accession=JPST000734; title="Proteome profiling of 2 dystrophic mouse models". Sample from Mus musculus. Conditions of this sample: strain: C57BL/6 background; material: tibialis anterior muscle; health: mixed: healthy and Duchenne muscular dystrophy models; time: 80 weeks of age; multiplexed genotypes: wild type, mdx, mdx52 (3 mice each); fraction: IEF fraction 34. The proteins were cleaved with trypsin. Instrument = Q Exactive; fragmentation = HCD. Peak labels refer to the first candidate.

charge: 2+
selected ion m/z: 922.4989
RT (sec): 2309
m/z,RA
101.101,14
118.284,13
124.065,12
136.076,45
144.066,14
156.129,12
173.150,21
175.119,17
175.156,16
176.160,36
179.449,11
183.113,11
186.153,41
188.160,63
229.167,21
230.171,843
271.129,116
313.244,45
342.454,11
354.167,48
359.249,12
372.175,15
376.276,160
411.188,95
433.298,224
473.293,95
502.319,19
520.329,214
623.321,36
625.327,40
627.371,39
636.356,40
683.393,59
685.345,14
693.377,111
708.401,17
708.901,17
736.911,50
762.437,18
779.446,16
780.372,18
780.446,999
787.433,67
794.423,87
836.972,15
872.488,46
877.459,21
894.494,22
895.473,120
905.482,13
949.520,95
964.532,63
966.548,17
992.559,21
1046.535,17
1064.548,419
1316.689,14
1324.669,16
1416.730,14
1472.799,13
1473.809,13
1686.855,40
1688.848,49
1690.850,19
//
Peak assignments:
mz,ion
376.276,y1 +K(+229.16)
433.298,y2 +G
520.329,y3 +S
683.393,y4 +Y
780.446,y5 +P
895.473,y6 +D
949.520,b6
1064.548,b7 +D
1324.669,b9 +PY
359.249,y1-NH3
502.319,y3-H2O
762.437,y5-H2O
877.459,y6-H2O
1046.535,b7-H2O
136.076,imm Y
230.171,tag ion
Likeliest peptide: (+229.16)-AVTGYK(+100.02)DPYSGK(+229.16) (prob. 85%) or none of these (prob. 15%)
Precursor mass error: +3.4 ppm | Matched intensity: 67% | Bond coverage: 6 of 11 | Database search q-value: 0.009 | Neutral mass: 1842.983 Da